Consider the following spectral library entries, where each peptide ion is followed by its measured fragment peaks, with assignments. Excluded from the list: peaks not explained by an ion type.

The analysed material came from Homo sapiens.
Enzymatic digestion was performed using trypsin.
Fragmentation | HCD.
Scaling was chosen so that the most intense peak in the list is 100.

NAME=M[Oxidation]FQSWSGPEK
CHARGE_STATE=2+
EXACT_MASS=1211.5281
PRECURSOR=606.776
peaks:
120.082 ... 4 immonium F
129.104 ... 3 y1-H2O
130.087 ... 8 y1-NH3
147.114 ... 14 y1
216.099 ... 4 int QS
227.105 ... 5 int PE
231.115 ... 9 b2-CH4SO
267.118 ... 95 a2
295.113 ... 49 b2
331.142 ... 3 int WSG
359.173 ... 17 b3-CH4SO
373.211 ... 21 y3
405.164 ... 3 b3-H2O
406.148 ... 10 b3-NH3
412.221 ... 2 y4-H2O
423.174 ... 40 b3
430.233 ... 44 y4
451.214 ... 3 y8-NH3^2+
492.193 ... 2 b4-H2O
499.253 ... 3 y5-H2O
510.208 ... 8 b4
517.266 ... 61 y5
574.779 ... 8 p-CH4SO^2+
575.277 ... 10 p-CH4SO^2+ isotope
703.350 ... 24 y6
790.380 ... 100 y7
900.425 ... 3 y8-H2O
901.414 ... 36 y8-NH3
918.436 ... 56 y8
1065.501 ... 13 y9
$$$$
ID confidence: 99%

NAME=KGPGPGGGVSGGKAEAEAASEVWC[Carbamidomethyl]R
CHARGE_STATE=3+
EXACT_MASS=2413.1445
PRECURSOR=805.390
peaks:
175.119 ... 34 y1
186.124 ... 34 b2
272.124 ... 18 int AEA
335.150 ... 14 y2
340.198 ... 13 b4
504.202 ... 14 y3-NH3
518.781 ... 14 b13^2+
521.229 ... 34 y3
545.293 ... 48 b14-H2O^2+
554.298 ... 62 b14^2+
618.820 ... 44 b15^2+
620.297 ... 40 y4
654.339 ... 25 b16^2+
707.384 ... 37 b9
718.859 ... 15 b17^2+
749.340 ... 27 y5
754.381 ... 16 b18^2+
794.417 ... 26 b10
799.720 ... 17 p-NH3^3+
836.371 ... 88 y6
851.436 ... 31 b11
907.408 ... 94 y7
908.455 ... 49 b12
978.445 ... 100 y8
1036.552 ... 15 b13
1107.489 ... 66 y9
1178.525 ... 75 y10
1307.567 ... 44 y11
1378.604 ... 47 y12
$$$$
ID confidence: 99%